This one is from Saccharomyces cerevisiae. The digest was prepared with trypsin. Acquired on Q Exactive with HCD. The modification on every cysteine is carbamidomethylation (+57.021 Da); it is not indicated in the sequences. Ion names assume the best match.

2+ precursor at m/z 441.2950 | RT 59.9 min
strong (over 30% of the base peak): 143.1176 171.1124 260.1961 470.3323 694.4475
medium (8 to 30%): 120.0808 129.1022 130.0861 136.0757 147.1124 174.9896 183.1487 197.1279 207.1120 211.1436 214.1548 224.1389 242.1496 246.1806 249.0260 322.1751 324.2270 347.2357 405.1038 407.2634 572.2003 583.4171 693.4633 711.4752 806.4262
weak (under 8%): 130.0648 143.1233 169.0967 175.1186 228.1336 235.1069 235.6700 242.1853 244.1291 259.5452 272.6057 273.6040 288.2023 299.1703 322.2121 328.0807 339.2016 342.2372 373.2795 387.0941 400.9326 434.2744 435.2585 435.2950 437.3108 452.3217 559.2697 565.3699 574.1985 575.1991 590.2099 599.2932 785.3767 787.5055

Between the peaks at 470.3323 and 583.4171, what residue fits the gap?
For a gap of 113.0848, the match is leucine or isoleucine (L/I), with residue mass 113.0841.

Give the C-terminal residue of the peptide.
Lysine (K).

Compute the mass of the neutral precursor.
880.575 Da. Working: subtract the proton mass 1.00728 from the m/z, then multiply by 2.

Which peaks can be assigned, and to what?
{"129.1022": "y1-H2O", "130.0861": "y1-NH3", "143.1176": "a2", "147.1124": "y1", "171.1124": "b2", "183.1487": "internal-LP-CO", "211.1436": "internal-LP", "214.1548": "internal-QL-CO", "228.1336": "internal-VQ", "235.6700": "y4 2+", "242.1496": "internal-QL", "242.1853": "y2-H2O", "260.1961": "y2", "299.1703": "b3", "324.2270": "internal-LPI", "339.2016": "internal-QLP", "373.2795": "y3", "437.3108": "internal-LPIL", "452.3217": "y4-H2O", "470.3323": "y4", "583.4171": "y5", "694.4475": "y6-NH3", "711.4752": "y6"}

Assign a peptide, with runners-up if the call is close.
AVQLPILK (99%)

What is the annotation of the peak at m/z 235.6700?
Peak m/z 235.6700 -> y4 2+: the last 4 residues (PILK), charge 2+.